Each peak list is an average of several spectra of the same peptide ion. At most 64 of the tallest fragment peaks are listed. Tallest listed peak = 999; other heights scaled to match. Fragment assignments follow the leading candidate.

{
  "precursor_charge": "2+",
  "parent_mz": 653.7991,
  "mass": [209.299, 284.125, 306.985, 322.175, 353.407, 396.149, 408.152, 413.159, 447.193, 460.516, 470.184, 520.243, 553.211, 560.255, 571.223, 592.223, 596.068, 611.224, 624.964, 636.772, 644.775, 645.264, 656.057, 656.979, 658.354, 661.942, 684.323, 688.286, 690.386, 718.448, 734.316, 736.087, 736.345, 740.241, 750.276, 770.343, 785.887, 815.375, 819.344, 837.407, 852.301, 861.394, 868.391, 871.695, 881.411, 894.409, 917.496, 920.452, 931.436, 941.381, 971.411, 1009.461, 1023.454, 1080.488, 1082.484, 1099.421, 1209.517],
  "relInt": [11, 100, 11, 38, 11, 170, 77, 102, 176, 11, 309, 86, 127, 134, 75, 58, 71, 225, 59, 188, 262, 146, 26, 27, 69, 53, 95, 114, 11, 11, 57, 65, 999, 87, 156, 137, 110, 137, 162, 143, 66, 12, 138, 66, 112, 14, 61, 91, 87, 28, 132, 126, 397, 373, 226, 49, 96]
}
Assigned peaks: 284.125 [b3], 322.175 [y2], 413.159 [b4], 470.184 [b5], 520.243 [y4-H2O], 553.211 [b6-H2O], 571.223 [b6], 644.775 [parent-H2O++], 645.264 [parent-NH3++], 736.345 [y6], 837.407 [y7], 894.409 [y8], 1023.454 [y9], 1080.488 [y10], 1209.517 [y11]
Candidate sequences: {"PEGEGTPTTDFR": 0.99}
Matched intensity: 47%

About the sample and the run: The sample was obtained from Zea mays. MS2 fragmentation method: CID.